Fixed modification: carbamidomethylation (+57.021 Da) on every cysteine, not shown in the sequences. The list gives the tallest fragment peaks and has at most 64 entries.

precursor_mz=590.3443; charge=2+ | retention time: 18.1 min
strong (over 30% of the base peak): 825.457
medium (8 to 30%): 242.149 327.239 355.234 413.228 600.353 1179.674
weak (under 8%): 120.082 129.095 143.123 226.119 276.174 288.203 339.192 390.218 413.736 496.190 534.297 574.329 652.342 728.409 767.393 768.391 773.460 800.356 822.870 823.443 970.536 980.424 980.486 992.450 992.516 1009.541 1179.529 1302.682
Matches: {"LGAIPQPLTNR": "90%"}
Modifications: none
Formula: C52H90N16O15
Mass error: -2.6 ppm
Intensity explained: 70%
Bonds covered: 4 of 10
Measured neutral mass: 1178.674 Da
Residues the ladder does not order: L1-A3, P7-R11
Fragment annotation:
mz,ion
825.457,y7
242.149,b3
327.239,a4
600.353,y5
413.228,y7²⁺
355.234,b4
226.119,int(PQ)
728.409,y6
773.460,b8-NH3

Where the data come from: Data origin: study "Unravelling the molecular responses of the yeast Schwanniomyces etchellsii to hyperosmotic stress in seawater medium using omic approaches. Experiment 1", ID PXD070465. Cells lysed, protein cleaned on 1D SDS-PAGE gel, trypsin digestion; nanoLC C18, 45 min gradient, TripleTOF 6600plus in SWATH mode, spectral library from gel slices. Conditions of this sample: organism: Schwanniomyces etchellsii; strain: CECT 11406; material: yeast cells. Protease: trypsin. The spectra were recorded on TripleTOF 6600+.